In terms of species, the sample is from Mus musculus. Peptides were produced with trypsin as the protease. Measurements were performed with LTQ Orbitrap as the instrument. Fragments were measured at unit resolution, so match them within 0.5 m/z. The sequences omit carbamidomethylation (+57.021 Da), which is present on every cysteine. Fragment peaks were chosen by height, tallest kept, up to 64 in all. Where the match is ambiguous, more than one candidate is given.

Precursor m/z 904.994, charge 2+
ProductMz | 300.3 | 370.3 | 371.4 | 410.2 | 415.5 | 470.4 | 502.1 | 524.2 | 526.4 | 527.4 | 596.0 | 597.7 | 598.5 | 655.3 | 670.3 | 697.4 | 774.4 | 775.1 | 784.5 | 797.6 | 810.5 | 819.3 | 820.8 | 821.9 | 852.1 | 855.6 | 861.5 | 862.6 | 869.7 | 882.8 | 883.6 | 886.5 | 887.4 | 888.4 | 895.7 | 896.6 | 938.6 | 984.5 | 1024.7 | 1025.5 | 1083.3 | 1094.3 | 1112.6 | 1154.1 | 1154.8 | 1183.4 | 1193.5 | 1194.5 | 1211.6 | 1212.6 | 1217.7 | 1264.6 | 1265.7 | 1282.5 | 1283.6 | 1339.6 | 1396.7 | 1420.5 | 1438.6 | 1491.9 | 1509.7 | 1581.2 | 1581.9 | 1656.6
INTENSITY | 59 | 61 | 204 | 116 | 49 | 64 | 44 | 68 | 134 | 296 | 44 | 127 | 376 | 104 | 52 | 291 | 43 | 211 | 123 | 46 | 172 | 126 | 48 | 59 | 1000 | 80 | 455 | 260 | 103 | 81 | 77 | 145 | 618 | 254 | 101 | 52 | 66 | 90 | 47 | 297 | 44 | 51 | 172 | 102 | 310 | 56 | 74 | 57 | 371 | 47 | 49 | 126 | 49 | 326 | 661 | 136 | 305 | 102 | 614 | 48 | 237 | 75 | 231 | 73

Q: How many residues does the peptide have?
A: The peptide has 18 residues.

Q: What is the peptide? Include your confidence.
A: VQGGALEESQLVAGVAFK[+6.0201] 0.99

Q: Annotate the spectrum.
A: 1283.6 [y12]; 1438.6 [b15]; 598.5 [y6]; 1211.6 [b12]; 1282.5 [b13]; 1154.8 [y11]; 1396.7 [y13]; 1025.5 [y10]; 527.4 [y5]; 697.4 [y7]; 1509.7 [b16]; 1581.9 [y16]; 371.4 [y3]; 810.5 [y8]; 1112.6 [b11]; 1339.6 [b14]; 526.4 [b6]; 1264.6 [b13-18]; 784.5 [b8]; 655.3 [b7]; 1420.5 [b15-18]; 855.6 [y17(2+)]; 1193.5 [b12-18]; 1656.6 [b17]; 938.6 [y9]; 470.4 [y4]; 300.3 [y2]; 1491.9 [b16-18]; 1212.6 [b12 13C]